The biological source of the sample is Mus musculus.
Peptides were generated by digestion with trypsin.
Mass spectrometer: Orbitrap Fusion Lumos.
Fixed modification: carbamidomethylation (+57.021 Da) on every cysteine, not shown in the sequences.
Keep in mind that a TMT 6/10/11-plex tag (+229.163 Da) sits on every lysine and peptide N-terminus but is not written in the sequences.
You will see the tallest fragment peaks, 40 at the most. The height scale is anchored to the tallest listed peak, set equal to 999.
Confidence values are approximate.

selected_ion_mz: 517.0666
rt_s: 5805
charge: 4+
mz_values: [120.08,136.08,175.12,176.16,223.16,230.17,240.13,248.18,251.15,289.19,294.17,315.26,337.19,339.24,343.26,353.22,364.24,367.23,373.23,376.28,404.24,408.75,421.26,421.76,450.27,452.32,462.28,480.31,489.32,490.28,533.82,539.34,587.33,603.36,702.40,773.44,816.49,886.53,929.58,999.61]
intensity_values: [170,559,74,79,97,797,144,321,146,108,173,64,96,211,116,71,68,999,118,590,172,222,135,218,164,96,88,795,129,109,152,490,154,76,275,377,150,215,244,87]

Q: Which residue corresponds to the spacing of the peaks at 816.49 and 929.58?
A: Peak-to-peak difference 113.09; matches leucine or isoleucine (L/I), residue mass 113.08.

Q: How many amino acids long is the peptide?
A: Peptide length = 14 residues.

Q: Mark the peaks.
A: y1 = 376.28; y2 = 539.34; y3 = 702.40; y4 = 773.44; y5 = 886.53; y6 = 999.61; b1 = 367.23; b2 = 480.31; b3²⁺ = 289.19; b5²⁺ = 373.23; b6 = 816.49; b6²⁺ = 408.75; b7 = 929.58; b8²⁺ = 533.82; a1 = 339.24; a2 = 452.32; internal LH-CO = 223.16; internal PAA = 240.13; internal LH = 251.15; internal PPAA = 337.19; internal PAAL = 353.22; internal LHL = 364.24; internal PPAAL = 450.27; internal PAALH = 490.28; internal PPAALH = 587.33; internal PAALHL = 603.36; imm(Y) = 136.08; whole tag = 230.17

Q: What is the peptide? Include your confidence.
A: HLPPAALHLIAYYK, probability 0.99